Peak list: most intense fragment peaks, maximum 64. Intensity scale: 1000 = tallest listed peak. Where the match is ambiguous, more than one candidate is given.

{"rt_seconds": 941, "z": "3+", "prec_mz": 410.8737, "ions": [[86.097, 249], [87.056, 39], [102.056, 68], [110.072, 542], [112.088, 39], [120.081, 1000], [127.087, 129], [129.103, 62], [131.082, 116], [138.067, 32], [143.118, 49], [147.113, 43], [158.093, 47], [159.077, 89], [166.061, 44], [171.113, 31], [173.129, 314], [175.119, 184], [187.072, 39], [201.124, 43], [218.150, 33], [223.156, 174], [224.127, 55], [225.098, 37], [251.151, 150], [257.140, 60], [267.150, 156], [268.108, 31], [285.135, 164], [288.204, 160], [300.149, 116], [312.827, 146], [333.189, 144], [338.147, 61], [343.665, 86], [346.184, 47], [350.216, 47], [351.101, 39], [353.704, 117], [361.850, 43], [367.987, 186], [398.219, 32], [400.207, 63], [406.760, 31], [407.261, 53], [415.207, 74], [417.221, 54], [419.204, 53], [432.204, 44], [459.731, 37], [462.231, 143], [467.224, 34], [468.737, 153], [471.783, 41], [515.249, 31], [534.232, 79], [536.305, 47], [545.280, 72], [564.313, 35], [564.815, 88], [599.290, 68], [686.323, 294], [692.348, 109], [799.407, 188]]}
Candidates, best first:
#1 FFHLSHESAR (99%)
Modifications: none
Molecular formula: C56H79N17O15
Calculated mass: 1229.5942 Da
Backbone bonds with an ion: 8 of 9
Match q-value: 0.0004
From protein: Phage holin family protein (NITINOP_0342, A0A0S4KSG0)
Protein's organism: Candidatus Nitrospira
Residues the ladder does not order: S8-A9
Interpreted peaks:
86.097 imm. L/I
102.056 imm. E
110.072 imm. H
112.088 imm. R-NH3
120.081 imm. F
131.082 int(SA-CO)
158.093 y1-NH3
159.077 int(SA)
173.129 int(LS-CO)
175.119 y1
201.124 int(LS)
223.156 int(HL-CO)
225.098 int(SH)
251.151 int(HL)
257.140 int(FH-CO)
267.150 a2
285.135 int(FH)
300.149 y5 2+
312.827 y8 3+
333.189 y3
343.665 y6 2+
361.850 y9 3+
398.219 int(FHL)
400.207 y7 2+
432.204 b3
459.731 y8-H2O 2+
462.231 y4
467.224 int(LSHE)
468.737 y8 2+
599.290 y5
686.323 y6
799.407 y7

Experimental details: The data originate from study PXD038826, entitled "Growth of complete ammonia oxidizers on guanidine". This one is from Candidatus Nitrospira inopinata. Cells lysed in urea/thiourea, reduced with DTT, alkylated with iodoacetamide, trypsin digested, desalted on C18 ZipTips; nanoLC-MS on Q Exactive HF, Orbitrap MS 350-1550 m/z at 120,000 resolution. The peptides come from proteins digested with trypsin. Recorded with HCD fragmentation (instrument: Q Exactive HF).